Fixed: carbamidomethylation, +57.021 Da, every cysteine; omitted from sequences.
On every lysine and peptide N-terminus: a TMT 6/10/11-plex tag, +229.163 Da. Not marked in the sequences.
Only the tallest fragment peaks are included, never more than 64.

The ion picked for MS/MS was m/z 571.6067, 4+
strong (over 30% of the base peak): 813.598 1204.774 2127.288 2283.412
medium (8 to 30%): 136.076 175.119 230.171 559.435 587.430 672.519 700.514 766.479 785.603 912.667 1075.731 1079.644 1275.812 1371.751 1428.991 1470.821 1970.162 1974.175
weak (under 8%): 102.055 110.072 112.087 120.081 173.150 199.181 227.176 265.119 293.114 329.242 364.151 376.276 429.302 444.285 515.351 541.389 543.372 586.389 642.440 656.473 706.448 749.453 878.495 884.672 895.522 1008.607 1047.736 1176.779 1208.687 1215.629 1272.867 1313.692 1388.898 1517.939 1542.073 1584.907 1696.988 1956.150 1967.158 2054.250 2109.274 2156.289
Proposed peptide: KLLVYEALEYAKR
Certainty: secure, 99%
Modified residues: only the fixed ones | Molecular formula: C99[13C]12H182N21[15N]3O26 | Precursor mass error: +0.3 ppm | Matched intensity: 72% | Backbone bonds with an ion: 10 of 12 | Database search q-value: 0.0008 | Source protein: Regulator of microtubule dynamics protein 1 (RMDN1, Q96DB5) | Residues: 140-152 | Protein's organism: Homo sapiens | Precursor neutral mass: 2282.398 Da | Residues the ladder does not order: Y10-K12
Peak labels: 175.119 [y1 +R]; 766.479 [y4 +YAK]; 895.522 [y5 +E]; 1008.607 [y6 +L]; 1079.644 [y7 +A]; 1208.687 [y8 +E]; 1371.751 [y9 +Y]; 1470.821 [y10 +V]; 1696.988 [y12 +LL]; 587.430 [b1 +K]; 700.514 [b2 +L]; 813.598 [b3 +L]; 912.667 [b4 +V]; 1075.731 [b5 +Y]; 1204.774 [b6 +E]; 1275.812 [b7 +A]; 1388.898 [b8 +L]; 1517.939 [b9 +E]; 515.351 [y2-NH3]; 586.389 [y3-NH3]; 749.453 [y4-NH3]; 878.495 [y5-NH3]; 559.435 [a1]; 672.519 [a2]; 785.603 [a3]; 884.672 [a4]; 1047.736 [a5]; 1176.779 [a6]; 2283.412 [prec]; 199.181 [int LL-CO]; 227.176 [int LL]; 265.119 [int YE-CO]; 293.114 [int YE]; 364.151 [int YEA]; 429.302 [int AK]; 102.055 [E immonium]; 112.087 [R-NH3 immonium]; 136.076 [Y immonium]; 230.171 [intact tag]

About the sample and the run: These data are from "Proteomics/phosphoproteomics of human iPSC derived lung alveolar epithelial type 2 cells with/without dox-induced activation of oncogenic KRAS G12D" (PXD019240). Material from Homo sapiens was analysed. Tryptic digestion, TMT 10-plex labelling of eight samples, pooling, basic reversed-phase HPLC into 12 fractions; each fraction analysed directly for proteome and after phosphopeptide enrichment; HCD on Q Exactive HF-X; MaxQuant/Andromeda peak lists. Conditions of this sample: strain: iPSC line with NKX2-1 GFP and SFTPC tdTomato reporters; material: iPSC-derived alveolar epithelial type 2 cells; genotype: doxycycline-inducible KRAS G12D in AAVS1; extract: whole proteome; tmt mix: doxycycline vs vehicle. enzyme=trypsin. Spectra were acquired on Q Exactive HF-X. The software merged each recognised isotope cluster into one peak at charge 1.